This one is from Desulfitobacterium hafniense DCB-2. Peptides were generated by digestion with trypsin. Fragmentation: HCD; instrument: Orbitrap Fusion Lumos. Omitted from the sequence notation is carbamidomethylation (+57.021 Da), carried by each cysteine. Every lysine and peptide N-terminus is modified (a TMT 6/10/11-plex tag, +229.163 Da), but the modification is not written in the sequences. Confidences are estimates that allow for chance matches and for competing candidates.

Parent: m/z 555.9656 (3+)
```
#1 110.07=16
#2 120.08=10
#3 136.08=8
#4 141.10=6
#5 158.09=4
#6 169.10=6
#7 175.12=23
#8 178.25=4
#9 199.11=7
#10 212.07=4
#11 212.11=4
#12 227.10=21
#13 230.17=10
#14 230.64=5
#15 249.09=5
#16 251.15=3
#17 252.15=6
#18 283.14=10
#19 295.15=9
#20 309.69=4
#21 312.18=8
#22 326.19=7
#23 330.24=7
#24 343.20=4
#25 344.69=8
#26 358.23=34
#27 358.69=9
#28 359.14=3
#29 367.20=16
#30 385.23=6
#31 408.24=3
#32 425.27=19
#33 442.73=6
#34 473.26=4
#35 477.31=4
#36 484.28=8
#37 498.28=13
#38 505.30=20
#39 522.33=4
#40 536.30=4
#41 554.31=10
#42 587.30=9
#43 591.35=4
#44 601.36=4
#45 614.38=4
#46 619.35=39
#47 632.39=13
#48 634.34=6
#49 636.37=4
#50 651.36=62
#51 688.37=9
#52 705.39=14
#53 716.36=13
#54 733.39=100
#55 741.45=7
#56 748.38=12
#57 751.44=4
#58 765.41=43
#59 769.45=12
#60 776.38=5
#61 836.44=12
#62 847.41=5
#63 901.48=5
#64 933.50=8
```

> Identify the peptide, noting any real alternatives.
1) QFNNPANPEIHR (0.99)

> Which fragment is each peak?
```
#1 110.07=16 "immonium H"
#2 120.08=10 "immonium F"
#3 136.08=8 "unassigned"
#4 141.10=6 "internal PA-CO"
#5 158.09=4 "y1-NH3"
#6 169.10=6 "internal PA"
#7 175.12=23 "y1"
#8 178.25=4 "unassigned"
#9 199.11=7 "internal PE-CO"
#10 212.07=4 "unassigned"
#11 212.11=4 "internal NP"
#12 227.10=21 "internal PE"
#13 230.17=10 "intact tag"
#14 230.64=5 "unassigned"
#15 249.09=5 "unassigned"
#16 251.15=3 "internal IH"
#17 252.15=6 "unassigned"
#18 283.14=10 "internal NPA"
#19 295.15=9 "y2-NH3"
#20 309.69=4 "unassigned"
#21 312.18=8 "y2"
#22 326.19=7 "y5²⁺"
#23 330.24=7 "a1"
#24 343.20=4 "unassigned"
#25 344.69=8 "unassigned"
#26 358.23=34 "b1"
#27 358.69=9 "unassigned"
#28 359.14=3 "unassigned"
#29 367.20=16 "unassigned"
#30 385.23=6 "unassigned"
#31 408.24=3 "y3-NH3"
#32 425.27=19 "y3"
#33 442.73=6 "unassigned"
#34 473.26=4 "unassigned"
#35 477.31=4 "a2"
#36 484.28=8 "unassigned"
#37 498.28=13 "unassigned"
#38 505.30=20 "b2"
#39 522.33=4 "unassigned"
#40 536.30=4 "y4-H2O"
#41 554.31=10 "y4"
#42 587.30=9 "unassigned"
#43 591.35=4 "a3"
#44 601.36=4 "unassigned"
#45 614.38=4 "unassigned"
#46 619.35=39 "b3"
#47 632.39=13 "unassigned"
#48 634.34=6 "y5-NH3"
#49 636.37=4 "unassigned"
#50 651.36=62 "y5"
#51 688.37=9 "unassigned"
#52 705.39=14 "a4"
#53 716.36=13 "b4-NH3"
#54 733.39=100 "b4"
#55 741.45=7 "unassigned"
#56 748.38=12 "y6-NH3"
#57 751.44=4 "unassigned"
#58 765.41=43 "y6"
#59 769.45=12 "unassigned"
#60 776.38=5 "unassigned"
#61 836.44=12 "y7"
#62 847.41=5 "unassigned"
#63 901.48=5 "b6"
#64 933.50=8 "y8"
```

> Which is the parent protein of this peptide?
cysteine synthase (Dhaf_1149, B8G0Z3), residues 147 to 158.

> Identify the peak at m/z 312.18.
Identity of m/z 312.18: y2 - the last 2 residues (HR), charge 1+.

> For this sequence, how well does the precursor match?
The deviation from the calculated m/z of 555.9601 is +9.8 ppm.